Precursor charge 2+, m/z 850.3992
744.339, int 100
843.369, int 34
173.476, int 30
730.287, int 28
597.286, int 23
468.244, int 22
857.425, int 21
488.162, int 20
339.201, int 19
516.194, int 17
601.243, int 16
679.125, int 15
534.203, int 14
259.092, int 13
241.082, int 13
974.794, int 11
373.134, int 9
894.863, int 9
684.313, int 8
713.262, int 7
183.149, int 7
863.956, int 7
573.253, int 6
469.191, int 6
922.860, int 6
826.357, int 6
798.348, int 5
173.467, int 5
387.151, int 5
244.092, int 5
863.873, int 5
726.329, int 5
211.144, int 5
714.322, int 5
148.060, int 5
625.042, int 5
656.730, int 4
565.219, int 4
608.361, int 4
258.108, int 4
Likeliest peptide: NEEDIEIIPIQEEE
Estimated probability: 0.99
Alternatives: none in contention
Mass error: +0.2 ppm | Explained intensity: 72% | Bond coverage: 9 of 13 | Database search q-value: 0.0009 | From protein: B-lymphocyte antigen CD20 (MS4A1, P11836) | Residues: 258-271 | Protein's organism: Homo sapiens
Ions assigned: 148.060 y1, 183.149 internal IP-CO, 211.144 internal IP, 244.092 b2, 258.108 internal QE, 259.092 y2-H2O, 339.201 internal PIQ, 373.134 b3, 387.151 internal QEE, 468.244 internal PIQE, 488.162 b4, 516.194 y4-H2O, 534.203 y4, 573.253 a5, 597.286 internal PIQEE, 601.243 b5, 713.262 b6-NH3, 726.329 y6-H2O, 730.287 b6, 744.339 y6, 843.369 b7, 857.425 y7

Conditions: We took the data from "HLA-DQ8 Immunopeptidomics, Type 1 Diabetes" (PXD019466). The biological source of the sample is Homo sapiens. Experimental condition: material: B lymphoblastoid cells (EBV-transformed), HLA-DQ8 immunopurified peptides; extract: anti-HLA-DQ immunoaffinity, acid elution. A protease was not used on the sample before the peptides were measured. Note that the instrument was Orbitrap Fusion.